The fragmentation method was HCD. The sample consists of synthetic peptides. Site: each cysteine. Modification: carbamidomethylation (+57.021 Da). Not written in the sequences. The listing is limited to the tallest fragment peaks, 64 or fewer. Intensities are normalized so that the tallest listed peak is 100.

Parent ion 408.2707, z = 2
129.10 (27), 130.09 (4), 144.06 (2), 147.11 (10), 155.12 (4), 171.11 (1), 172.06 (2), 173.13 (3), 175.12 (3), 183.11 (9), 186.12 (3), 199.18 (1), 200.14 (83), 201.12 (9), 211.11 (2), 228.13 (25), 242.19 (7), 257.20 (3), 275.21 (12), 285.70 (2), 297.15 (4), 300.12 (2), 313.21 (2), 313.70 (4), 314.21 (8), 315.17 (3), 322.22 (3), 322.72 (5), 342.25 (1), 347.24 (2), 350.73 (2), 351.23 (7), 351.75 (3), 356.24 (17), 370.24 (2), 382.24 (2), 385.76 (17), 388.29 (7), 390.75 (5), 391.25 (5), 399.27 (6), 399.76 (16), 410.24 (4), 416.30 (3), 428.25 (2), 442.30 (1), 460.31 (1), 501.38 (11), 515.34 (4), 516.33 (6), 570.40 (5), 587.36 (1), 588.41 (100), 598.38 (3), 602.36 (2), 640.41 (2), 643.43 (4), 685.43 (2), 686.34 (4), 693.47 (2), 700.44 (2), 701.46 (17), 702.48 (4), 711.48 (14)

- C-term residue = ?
  K (lysine).

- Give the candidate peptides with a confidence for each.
  NLSLIKK
Estimated probability: 98%

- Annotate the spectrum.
  588.41 y5, 200.14 a2, 129.10 y1-H2O, 228.13 b2, 399.76 precursor-NH3^2+, 275.21 y2, 501.38 y4, 147.11 y1, 183.11 internal LS-H2O, 201.12 internal LS, 314.21 internal LSL, 388.29 y3, 242.19 internal IK, 399.27 precursor-H2O^2+, 570.40 y5-H2O, 130.09 y1-NH3, 410.24 b4-H2O, 297.15 b3-H2O, 173.13 internal LS-CO, 315.17 b3, 257.20 y2-H2O, 428.25 b4, 211.11 b2-NH3, 285.70 y5-H2O^2+, 442.30 internal SLIK, 342.25 y6-H2O^2+

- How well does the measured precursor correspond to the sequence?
  m/z (calc) = 408.2711; error = -1.0 ppm.